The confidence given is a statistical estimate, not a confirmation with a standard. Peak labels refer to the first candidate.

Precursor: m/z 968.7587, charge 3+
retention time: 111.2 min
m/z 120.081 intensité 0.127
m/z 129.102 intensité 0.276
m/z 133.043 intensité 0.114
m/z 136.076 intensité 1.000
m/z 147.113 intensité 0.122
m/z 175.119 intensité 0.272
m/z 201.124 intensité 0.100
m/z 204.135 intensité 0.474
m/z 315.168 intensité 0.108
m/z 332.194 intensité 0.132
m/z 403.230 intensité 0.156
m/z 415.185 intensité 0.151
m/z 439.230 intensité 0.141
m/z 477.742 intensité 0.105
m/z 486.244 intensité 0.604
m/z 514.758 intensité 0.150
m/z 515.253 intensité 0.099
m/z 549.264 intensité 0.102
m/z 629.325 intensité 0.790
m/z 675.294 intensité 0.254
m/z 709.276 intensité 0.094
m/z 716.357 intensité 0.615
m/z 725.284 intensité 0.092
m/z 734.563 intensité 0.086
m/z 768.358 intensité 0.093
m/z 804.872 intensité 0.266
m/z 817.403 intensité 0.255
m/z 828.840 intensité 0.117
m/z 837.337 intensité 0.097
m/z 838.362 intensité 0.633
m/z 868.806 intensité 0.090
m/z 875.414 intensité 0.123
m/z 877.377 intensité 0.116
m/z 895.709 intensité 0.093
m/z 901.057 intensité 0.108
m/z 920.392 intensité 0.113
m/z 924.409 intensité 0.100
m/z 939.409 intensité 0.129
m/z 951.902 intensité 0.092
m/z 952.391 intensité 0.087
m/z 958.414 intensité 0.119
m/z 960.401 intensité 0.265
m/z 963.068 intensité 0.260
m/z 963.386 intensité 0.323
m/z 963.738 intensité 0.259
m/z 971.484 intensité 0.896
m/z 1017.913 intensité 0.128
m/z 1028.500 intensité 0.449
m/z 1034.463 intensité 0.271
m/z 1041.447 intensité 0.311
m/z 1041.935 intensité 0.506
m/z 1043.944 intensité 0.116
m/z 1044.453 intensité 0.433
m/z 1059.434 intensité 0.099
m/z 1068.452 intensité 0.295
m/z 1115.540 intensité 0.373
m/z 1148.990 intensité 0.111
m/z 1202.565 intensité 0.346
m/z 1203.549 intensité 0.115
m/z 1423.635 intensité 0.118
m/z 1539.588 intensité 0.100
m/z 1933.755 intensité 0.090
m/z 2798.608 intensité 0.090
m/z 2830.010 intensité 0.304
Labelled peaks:
147.113: y1
204.135: y2
332.194: y3
403.230: y4
629.325: y6
315.168: y6++
716.357: y7
817.403: y8
971.484: y10
486.244: y10++
1028.500: y11
514.758: y11++
1115.540: y12
1202.565: y13
415.185: b4
675.294: b6
838.362: b7
939.409: b8
1068.452: b9
129.102: y1-H2O
549.264: y12-H2O++
136.076: imm(Y)
Top hit: LGEDPYYTEN[Deamidated]GGGQGYSSGPGTSPEAQGK (0.65); LGEDPYYTENGGGQ[Deamidated]GYSSGPGTSPEAQGK (0.20); LGEDPYYTENGGGQGYSSGPGTSPEAQGK picked at isotope +1 (0.10)
Organism: Homo sapiens
Precursor neutral mass: 2903.254 Da

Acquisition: Origin (species): Homo sapiens. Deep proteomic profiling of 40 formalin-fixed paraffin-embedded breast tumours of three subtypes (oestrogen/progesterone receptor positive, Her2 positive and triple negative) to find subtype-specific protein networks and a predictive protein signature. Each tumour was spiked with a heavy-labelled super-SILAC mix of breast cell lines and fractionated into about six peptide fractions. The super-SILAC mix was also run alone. The sample: material: breast tumour tissue (FFPE) spiked with super-SILAC mix. Enzyme: trypsin. The experiment used HCD for fragmentation.